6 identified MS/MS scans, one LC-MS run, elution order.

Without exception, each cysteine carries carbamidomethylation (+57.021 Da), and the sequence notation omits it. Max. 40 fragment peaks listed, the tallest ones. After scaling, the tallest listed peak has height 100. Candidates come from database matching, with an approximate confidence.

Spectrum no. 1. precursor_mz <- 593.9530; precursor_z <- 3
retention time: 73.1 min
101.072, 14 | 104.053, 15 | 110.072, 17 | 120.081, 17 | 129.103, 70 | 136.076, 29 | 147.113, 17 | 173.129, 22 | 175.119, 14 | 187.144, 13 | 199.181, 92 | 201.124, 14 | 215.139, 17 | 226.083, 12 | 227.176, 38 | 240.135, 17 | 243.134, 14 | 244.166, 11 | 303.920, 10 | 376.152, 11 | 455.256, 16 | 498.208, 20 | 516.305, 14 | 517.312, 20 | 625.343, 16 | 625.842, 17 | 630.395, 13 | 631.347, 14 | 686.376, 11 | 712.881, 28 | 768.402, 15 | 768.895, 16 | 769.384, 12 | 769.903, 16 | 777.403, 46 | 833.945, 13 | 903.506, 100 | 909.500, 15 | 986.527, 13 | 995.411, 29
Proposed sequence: LTDDKLVPDDDYWGK
Estimated confidence: 0.90
Formula: C80H118N18O28
Share of listed intensity explained: 23%
Bonds covered: 4 of 14
Stretches of unproven order: L1-T2, D3-L6, P8-G14
Ion assignments: 147.113 y1 +K, 995.411 y8, 498.208 y8²⁺, 215.139 b2 +LT, 686.376 b6, 129.103 y1-H2O, 187.144 a2, 136.076 imm. Y

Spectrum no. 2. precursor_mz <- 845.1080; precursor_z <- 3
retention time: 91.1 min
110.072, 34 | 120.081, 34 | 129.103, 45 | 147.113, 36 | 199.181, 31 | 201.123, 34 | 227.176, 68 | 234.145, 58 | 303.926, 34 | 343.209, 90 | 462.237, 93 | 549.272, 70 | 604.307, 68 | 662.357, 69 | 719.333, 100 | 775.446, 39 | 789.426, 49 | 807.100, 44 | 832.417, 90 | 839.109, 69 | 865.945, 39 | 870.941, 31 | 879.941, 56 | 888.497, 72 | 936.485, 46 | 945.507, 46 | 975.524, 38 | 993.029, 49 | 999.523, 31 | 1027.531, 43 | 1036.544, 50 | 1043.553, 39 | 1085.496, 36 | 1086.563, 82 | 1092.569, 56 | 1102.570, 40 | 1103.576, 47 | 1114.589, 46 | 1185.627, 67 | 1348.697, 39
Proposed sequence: DRVTIFGVSAGGTSVSSHILSPMSK
Estimated confidence: 0.99
Formula: C109H181N31O36S
Share of listed intensity explained: 70%
Bonds covered: 13 of 24
Stretches of unproven order: D1-G7, A10-G11, G12-S14, S17-H18, P22-M23
Ion assignments: 147.113 y1 +K, 234.145 y2 +S, 462.237 y4 +PM, 549.272 y5 +S, 662.357 y6 +L, 775.446 y7 +I, 999.523 y9 +SH, 1086.563 y10 +S, 1185.627 y11 +V, 789.426 b7, 888.497 b8 +V, 975.524 b9 +S, 1103.576 b11 +AG, 1348.697 b14 +GTS, 879.941 b18²⁺, 936.485 b19²⁺ +I, 993.029 b20²⁺ +L, 1036.544 b21²⁺ +S, 129.103 y1-H2O, 870.941 b18-H2O²⁺, 1027.531 b21-H2O²⁺, 343.209 a3, 839.109 parent-H2O³⁺, 199.181 internal IL-CO, 201.123 internal VT, 227.176 internal IL, 110.072 imm. H, 120.081 imm. F
Likely interfering peptide: AEQGSGPVSGEKDVVFLIDGSEGVR [z=3] - 604.307 y6, 719.333 y7, 832.417 y8, 945.507 y9, 1092.569 y10

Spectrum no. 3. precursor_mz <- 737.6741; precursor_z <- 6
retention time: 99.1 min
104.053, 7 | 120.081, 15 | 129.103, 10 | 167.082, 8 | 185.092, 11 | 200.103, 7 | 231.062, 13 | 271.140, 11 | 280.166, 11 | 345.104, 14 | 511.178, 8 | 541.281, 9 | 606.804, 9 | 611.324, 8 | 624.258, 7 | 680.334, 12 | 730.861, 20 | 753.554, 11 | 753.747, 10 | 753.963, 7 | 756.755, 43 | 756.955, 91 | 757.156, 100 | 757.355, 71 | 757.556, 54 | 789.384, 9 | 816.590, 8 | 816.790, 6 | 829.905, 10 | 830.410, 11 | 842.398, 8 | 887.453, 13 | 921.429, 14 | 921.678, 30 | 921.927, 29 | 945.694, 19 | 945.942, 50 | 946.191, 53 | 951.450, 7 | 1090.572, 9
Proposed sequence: DDNPSLPPFERPEAEAMCTSFKENPTTFMGHYLHEVAR
Estimated confidence: 0.90
Formula: C193H286N52O62S3
Share of listed intensity explained: 19%
Bonds covered: 10 of 37
Stretches of unproven order: P4-M17, C18-K22, E23-N24, P25-T26, G30-L33, H34-R38
Ion assignments: 611.324 y5, 541.281 y9²⁺, 606.804 y10²⁺ +M, 680.334 y11²⁺ +F, 730.861 y12²⁺ +T, 829.905 y14²⁺ +PT, 951.450 y16²⁺ +EN, 842.398 y21³⁺, 231.062 b2 +DD, 345.104 b3 +N, 511.178 b5-H2O, 624.258 b6-H2O, 104.053 imm. M, 120.081 imm. F, 830.410 y14²⁺ isotope

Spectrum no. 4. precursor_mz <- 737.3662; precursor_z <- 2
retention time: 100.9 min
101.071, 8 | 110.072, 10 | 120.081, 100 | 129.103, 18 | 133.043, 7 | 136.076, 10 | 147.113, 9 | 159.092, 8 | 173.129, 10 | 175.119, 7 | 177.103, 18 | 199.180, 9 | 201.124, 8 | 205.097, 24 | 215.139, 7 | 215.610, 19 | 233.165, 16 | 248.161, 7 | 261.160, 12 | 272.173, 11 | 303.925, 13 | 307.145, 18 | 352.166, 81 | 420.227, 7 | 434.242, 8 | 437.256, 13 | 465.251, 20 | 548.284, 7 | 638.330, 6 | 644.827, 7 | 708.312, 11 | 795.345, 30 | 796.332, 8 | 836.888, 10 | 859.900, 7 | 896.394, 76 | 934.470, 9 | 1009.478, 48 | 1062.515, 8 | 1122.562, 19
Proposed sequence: GFFLITSCNWTK
Estimated confidence: 0.99
Formula: C69H100N16O18S
Share of listed intensity explained: 74%
Bonds covered: 10 of 11
Stretches of unproven order: G1-F2
Ion assignments: 147.113 y1 +K, 248.161 y2 +T, 434.242 y3 +W, 548.284 y4 +N, 708.312 y5 +C, 795.345 y6 +S, 896.394 y7 +T, 1009.478 y8 +I, 1122.562 y9 +L, 205.097 b2 +GF, 352.166 b3 +F, 465.251 b4 +L, 129.103 y1-H2O, 177.103 a2, 437.256 a4, 215.139 internal IT, 233.165 internal FL-CO, 261.160 internal FL, 120.081 imm. F, 133.043 imm. C(cam), 159.092 imm. W

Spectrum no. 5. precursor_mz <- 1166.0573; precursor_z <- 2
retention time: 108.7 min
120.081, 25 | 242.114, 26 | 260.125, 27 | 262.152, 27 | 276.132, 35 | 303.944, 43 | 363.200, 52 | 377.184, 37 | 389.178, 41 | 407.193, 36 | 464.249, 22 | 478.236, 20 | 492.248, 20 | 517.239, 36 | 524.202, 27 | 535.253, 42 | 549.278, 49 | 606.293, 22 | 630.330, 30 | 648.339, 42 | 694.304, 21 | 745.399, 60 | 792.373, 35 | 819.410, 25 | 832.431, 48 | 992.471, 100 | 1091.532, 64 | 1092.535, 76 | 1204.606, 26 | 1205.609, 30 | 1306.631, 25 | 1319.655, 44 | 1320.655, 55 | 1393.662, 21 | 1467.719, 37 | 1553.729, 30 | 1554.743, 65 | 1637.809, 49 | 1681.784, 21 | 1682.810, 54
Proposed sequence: AVTGYSDPFSGGSLSLWQAMEK
Estimated confidence: 0.90
Formula: C104H155N25O34S
Share of listed intensity explained: 30%
Bonds covered: 9 of 21
Stretches of unproven order: A1-Y5, S6-D7, P8-F9, G11-L14, S15-L16, M20-K22
Ion assignments: 407.193 y3 +MEK, 478.236 y4 +A, 606.293 y5 +Q, 792.373 y6 +W, 992.471 y8 +SL, 1306.631 y12, 1393.662 y13 +S, 1637.809 y15 +PF, 819.410 y15²⁺, 492.248 b5, 694.304 b7 +SD, 389.178 y3-H2O, 464.249 a5, 120.081 imm. F
Likely interfering peptide: SATFQIQSFDIVCSPVWTSR [z=2] - 260.125 b3, 262.152 y2, 363.200 y3, 535.253 b5, 549.278 y4, 648.339 b6, 745.399 y6, 832.431 y7, 1091.532 y9, 1681.784 b15

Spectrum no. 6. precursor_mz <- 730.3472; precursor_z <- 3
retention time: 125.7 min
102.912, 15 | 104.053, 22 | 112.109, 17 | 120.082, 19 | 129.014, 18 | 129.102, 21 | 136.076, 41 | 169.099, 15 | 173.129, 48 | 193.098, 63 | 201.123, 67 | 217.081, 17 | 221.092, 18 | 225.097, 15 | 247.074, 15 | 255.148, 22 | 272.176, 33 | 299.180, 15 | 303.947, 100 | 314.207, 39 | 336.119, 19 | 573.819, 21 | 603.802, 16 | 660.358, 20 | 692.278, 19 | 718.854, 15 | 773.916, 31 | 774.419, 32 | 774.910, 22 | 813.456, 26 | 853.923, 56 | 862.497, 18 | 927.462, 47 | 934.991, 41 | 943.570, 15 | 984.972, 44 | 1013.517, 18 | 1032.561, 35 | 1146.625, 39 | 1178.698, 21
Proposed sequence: GYDFCQVLQWFAERVDR
Estimated confidence: 0.90
Formula: C99H141N27O28S
Share of listed intensity explained: 34%
Bonds covered: 6 of 16
Stretches of unproven order: G1-Y2, Q6-V7, Q9-R17
Ion assignments: 603.802 y9²⁺, 660.358 y10²⁺ +L, 773.916 y12²⁺ +QV, 853.923 y13²⁺ +C, 927.462 y14²⁺ +F, 984.972 y15²⁺ +D, 221.092 b2 +GY, 336.119 b3 +D, 193.098 a2, 120.082 imm. F, 136.076 imm. Y, 774.419 y12²⁺ isotope

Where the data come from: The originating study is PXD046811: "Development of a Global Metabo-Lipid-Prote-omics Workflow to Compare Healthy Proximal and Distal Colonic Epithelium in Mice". Species: Mus musculus. Sample conditions: genotype: wild type; health: healthy. The peptides result from digestion with trypsin. Acquisition: HCD on Q Exactive HF-X.